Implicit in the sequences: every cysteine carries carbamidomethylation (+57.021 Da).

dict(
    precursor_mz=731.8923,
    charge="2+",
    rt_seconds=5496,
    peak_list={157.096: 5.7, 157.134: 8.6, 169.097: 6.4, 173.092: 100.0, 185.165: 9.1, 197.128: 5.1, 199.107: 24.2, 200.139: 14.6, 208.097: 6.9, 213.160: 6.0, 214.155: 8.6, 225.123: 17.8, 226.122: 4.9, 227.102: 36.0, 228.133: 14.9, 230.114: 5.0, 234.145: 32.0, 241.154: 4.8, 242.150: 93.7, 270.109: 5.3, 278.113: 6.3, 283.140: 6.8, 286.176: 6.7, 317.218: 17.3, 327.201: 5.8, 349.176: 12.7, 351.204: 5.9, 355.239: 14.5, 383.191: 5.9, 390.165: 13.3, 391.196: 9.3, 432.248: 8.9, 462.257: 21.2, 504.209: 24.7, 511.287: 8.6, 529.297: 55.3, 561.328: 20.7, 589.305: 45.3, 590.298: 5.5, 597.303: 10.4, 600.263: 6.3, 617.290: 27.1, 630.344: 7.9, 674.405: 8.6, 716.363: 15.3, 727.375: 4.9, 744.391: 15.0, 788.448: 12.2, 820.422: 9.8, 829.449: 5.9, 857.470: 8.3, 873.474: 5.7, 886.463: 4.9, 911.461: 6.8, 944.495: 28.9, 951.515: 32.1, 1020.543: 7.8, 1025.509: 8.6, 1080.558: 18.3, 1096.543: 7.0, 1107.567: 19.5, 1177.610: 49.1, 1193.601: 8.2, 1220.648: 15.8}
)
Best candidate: TALPEYNIVLDSK
Certainty: very strong
Elemental formula: C66H107N15O22
Calculated monoisotopic mass: 1461.7715 Da
Bonds covered: 10 of 12
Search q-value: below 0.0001
Neutral mass: 1461.770 Da
Order not shown by the fragments: T1-A2, S12-K13
Ion assignments: y2 234.15, y3 349.18, y4 462.26, y5 561.33, y6 674.41, y7 788.45, y8 951.52, y9 1080.56, y10 1177.61, y10++ 589.31, b2 173.09, b3 286.18, NIV internal 327.20, PEY internal 390.17, YNI internal 391.20, PEYN internal 504.21, PEYNI internal 617.29, PEYNIV internal 716.36

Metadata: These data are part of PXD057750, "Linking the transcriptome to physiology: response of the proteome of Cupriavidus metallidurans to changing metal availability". Derived from Cupriavidus metallidurans CH34. Enzyme used for proteolysis: trypsin. MS instrument: Orbitrap Exploris 480 | fragmentation: HCD.